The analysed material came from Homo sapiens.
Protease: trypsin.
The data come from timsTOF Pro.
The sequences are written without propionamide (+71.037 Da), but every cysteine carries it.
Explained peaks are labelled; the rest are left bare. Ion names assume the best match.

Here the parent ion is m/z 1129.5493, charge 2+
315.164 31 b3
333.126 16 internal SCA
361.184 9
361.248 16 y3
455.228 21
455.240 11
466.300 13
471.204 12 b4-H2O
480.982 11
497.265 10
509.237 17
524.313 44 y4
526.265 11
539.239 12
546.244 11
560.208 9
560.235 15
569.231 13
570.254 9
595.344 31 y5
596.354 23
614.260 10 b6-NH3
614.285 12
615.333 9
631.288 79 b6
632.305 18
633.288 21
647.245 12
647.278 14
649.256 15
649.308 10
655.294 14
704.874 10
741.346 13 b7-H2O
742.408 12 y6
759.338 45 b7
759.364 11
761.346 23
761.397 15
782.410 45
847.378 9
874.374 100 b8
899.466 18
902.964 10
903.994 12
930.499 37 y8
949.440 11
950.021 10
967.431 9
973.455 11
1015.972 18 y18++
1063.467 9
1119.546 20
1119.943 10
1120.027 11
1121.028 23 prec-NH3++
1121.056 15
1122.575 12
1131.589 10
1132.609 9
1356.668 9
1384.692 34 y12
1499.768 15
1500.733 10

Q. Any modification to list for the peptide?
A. The answer is no.

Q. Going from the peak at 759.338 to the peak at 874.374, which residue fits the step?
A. Observed 115.036, residue mass 115.027, matched to aspartate (D).

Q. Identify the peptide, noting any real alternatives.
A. NISCAAQDPEDLSTFAYITK (99%)

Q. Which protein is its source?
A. Ankyrin repeat and sterile alpha motif domain-containing protein 1B (ANKS1B, Q7Z6G8), residues 1132 to 1151.

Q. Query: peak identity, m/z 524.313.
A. The ion y4 gives the peak at m/z 524.313; it corresponds to the last 4 residues (YITK), charge 1+.